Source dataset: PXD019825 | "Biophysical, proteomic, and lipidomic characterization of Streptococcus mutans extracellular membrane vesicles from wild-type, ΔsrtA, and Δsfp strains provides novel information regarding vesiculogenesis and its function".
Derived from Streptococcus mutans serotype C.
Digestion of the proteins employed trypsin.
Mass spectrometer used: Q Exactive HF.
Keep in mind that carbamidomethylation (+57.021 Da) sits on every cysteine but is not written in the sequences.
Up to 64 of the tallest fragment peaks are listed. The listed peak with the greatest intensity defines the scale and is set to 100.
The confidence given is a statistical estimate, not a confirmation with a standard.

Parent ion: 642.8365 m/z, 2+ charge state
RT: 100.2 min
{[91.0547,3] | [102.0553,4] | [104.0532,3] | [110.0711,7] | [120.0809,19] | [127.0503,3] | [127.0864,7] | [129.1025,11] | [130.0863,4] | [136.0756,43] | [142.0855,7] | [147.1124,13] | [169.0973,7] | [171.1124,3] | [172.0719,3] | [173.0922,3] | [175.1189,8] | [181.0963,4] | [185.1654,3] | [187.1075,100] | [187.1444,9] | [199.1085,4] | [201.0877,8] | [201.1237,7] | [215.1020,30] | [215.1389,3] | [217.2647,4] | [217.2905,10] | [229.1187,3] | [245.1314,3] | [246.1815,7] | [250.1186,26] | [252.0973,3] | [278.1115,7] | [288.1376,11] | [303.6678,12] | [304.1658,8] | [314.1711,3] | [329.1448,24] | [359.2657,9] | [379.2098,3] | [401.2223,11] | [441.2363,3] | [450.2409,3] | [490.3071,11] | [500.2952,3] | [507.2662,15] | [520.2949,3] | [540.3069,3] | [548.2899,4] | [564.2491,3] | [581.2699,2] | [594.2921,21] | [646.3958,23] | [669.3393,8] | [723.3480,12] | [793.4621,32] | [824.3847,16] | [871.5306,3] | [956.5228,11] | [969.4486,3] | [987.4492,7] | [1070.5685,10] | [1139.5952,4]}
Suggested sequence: DVNYFGVMLVK
Conf.: 99%
Modified residues: none; Formula: C60H93N13O16S; Calculated mass: 1283.6584 Da; Error: +0.0 ppm; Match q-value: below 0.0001; Organism: Streptococcus mutans; Order taken from the database: D1-V2, G6-V7
Peak annotations:
m/z 187.1075: a2
m/z 136.0756: Imm-Y
m/z 793.4621: y7
m/z 215.1020: b2
m/z 250.1186: NY-CO internal
m/z 329.1448: b3
m/z 646.3958: y6
m/z 120.0809: Imm-F
m/z 147.1124: y1
m/z 401.2223: GVML internal
m/z 956.5228: y8
m/z 288.1376: GVM internal
m/z 490.3071: y4
m/z 129.1025: y1-H2O
m/z 1070.5685: y9
m/z 359.2657: y3
m/z 304.1658: FGV internal
m/z 246.1815: y2
m/z 278.1115: NY internal
m/z 130.0863: y1-NH3
m/z 245.1314: ML internal
m/z 104.0532: Imm-M
Probable second peptide in the scan: GNPTLEVEVYTESGAFGR, charge 3, m/z 642.64; its peaks: b2 172.0719, y1 175.1189, y3 379.2098, y5 507.2662, y8 824.3847, y9 987.4492